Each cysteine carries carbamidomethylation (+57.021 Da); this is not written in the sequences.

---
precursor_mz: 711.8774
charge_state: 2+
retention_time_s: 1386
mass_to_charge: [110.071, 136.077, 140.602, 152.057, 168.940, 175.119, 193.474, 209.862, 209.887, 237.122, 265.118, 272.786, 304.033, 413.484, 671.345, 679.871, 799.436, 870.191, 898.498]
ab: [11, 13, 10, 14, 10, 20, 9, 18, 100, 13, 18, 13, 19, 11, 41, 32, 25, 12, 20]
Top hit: TYIM(ox)VKPDGVQR (prob. 0.90)
Modifications: oxidation on M4 | Precursor mass error: +4.6 ppm | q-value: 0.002 | Source protein: Nucleoside diphosphate kinase (TGME49_295350, A0A125YXT9) | Location: 9-20 | Organism: Toxoplasma gondii | Order taken from the database: T1-Y2, I3-M4, P7-Q11
Annotated peaks: 136.077 -> imm Y | 175.119 -> y1 | 237.122 -> a2 | 265.118 -> b2 | 671.345 -> y6 | 679.871 -> parent-CH4SO²⁺ | 799.436 -> y7 | 898.498 -> y8

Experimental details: The biological source of the sample is Toxoplasma gondii. Digestion of the proteins employed trypsin. Source instrument: Q Exactive HF.